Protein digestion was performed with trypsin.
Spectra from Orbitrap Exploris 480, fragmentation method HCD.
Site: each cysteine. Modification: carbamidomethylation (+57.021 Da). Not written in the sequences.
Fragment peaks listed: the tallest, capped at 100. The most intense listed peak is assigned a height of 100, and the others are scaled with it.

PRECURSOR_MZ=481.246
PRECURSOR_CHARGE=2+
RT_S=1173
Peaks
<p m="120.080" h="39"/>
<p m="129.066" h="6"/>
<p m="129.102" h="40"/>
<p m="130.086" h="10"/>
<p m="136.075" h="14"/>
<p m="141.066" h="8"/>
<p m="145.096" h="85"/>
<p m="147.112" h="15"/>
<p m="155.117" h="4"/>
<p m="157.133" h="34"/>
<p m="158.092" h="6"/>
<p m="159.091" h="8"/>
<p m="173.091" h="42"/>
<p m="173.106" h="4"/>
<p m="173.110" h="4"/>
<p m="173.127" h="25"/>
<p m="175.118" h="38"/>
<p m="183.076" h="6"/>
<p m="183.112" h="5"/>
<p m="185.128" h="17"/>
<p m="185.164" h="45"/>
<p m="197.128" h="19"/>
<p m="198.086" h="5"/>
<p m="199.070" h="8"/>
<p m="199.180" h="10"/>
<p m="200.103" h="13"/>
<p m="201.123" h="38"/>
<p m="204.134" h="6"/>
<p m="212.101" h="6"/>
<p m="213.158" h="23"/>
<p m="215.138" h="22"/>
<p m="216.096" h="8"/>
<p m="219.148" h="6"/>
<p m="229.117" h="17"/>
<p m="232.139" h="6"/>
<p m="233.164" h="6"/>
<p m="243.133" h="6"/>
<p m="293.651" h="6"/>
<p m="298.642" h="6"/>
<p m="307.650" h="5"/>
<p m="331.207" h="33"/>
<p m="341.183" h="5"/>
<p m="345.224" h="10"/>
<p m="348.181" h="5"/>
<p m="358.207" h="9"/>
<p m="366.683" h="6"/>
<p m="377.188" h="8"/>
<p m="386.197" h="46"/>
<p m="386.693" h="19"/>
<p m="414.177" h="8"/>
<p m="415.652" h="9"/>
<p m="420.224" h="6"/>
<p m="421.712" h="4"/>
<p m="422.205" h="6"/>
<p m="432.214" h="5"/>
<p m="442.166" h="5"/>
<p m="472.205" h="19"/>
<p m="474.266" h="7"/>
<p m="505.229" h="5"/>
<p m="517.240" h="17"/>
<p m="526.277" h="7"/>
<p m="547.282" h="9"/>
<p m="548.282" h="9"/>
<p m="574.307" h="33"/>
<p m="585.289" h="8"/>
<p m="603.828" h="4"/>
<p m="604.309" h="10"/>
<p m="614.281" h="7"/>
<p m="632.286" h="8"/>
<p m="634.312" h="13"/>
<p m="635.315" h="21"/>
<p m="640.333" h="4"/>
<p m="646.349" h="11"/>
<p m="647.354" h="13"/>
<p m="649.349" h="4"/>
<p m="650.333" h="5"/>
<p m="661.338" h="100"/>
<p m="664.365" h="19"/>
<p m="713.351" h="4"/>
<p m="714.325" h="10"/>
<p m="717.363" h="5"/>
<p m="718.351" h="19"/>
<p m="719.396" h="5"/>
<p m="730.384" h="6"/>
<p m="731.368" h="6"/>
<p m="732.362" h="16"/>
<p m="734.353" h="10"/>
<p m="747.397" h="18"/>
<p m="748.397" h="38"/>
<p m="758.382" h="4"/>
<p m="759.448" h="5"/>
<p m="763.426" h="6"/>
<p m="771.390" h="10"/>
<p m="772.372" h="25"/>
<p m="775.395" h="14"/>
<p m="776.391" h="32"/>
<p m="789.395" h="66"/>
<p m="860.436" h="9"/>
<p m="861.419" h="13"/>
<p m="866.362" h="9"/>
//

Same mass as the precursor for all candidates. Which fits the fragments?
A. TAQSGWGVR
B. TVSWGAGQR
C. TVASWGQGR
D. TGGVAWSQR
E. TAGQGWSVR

Choice A (TAQSGWGVR). How many b and y ions does each candidate match? 7 for A, 3 for B, 4 for C, 4 for D and 5 for E.

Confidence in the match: firm
Fragment matches:
a(2) 145.10
y(1)-NH3 158.09
immonium W 159.09
b(2) 173.09
y(1) 175.12
y(3) 331.21
y(7)-H2O++ 386.20
y(8)-H2O++ 421.71
y(8)-NH3++ 422.21
y(5) 574.31
y(6) 661.34
y(7)-H2O 771.39
y(7)-NH3 772.37
y(7) 789.40
y(8) 860.44